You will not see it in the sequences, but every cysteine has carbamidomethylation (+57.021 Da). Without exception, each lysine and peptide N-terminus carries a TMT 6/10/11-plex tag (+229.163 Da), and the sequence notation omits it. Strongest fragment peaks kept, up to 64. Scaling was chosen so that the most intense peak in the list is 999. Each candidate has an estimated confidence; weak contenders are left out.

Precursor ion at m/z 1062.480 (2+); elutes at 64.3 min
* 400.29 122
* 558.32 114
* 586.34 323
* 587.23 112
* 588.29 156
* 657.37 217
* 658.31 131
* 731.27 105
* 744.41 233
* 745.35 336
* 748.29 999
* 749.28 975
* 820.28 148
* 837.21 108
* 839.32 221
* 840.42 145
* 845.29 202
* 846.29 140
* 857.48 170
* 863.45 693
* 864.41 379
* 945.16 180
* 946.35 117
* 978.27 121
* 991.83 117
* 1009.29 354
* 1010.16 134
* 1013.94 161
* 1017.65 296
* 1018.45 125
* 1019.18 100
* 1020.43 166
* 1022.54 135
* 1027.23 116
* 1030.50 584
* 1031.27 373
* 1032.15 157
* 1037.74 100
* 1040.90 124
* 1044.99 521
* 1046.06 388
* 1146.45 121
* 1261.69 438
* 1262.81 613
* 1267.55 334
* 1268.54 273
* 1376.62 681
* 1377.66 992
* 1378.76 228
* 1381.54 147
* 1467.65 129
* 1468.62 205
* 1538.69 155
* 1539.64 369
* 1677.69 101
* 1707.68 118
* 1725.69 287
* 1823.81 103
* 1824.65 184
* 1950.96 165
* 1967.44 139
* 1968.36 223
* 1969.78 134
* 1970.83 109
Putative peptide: AVGEASICEDDWNSGER
Confidence in the match: 0.99
Mods: only the fixed ones | Molecular formula: C84[13C]4H135N24[15N]O34S | Backbone bonds with an ion: 10 of 16 | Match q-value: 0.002 | Protein match: Immunoglobulin heavy constant mu (IGHM, P01871) | Location: 284-300 | Organism: Homo sapiens | Precursor neutral mass: 2122.945 Da | Specificity: one end was not made by the enzyme | Stretches of unproven order: G3-E4, W12-R17
What each peak is:
748.29 → y6+
863.45 → y7+
978.27 → y8+
1267.55 → y10+
1467.65 → y12+
1538.69 → y13+
1823.81 → y16+
400.29 → b2+
586.34 → b4+
657.37 → b5+
744.41 → b6+
857.48 → b7+
1017.65 → b8+
1146.45 → b9+
1261.69 → b10+
1376.62 → b11+
731.27 → y6-NH3+
845.29 → y7-H2O+
1707.68 → y15-NH3+
839.32 → b7-H2O+
558.32 → a4+
587.23 → b4+ isotope
840.42 → b7-H2O+ isotope
846.29 → y7-H2O+ isotope
864.41 → y7+ isotope
1018.45 → b8+ isotope
1268.54 → y10+ isotope

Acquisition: This sample is of Homo sapiens origin. Sample conditions: material: bronchoalveolar lavage fluid supernatant; mixed groups: active TB pretreatment and end of treatment in one TMT set; extract: albumin and IgG depleted, C18 StageTip fractionated peptides; fraction: fraction 1. The digesting enzyme was trypsin. The instrument in this experiment was Orbitrap Fusion Lumos; ions were fragmented by CID. The fragment scans are low resolution (about ±0.5 m/z).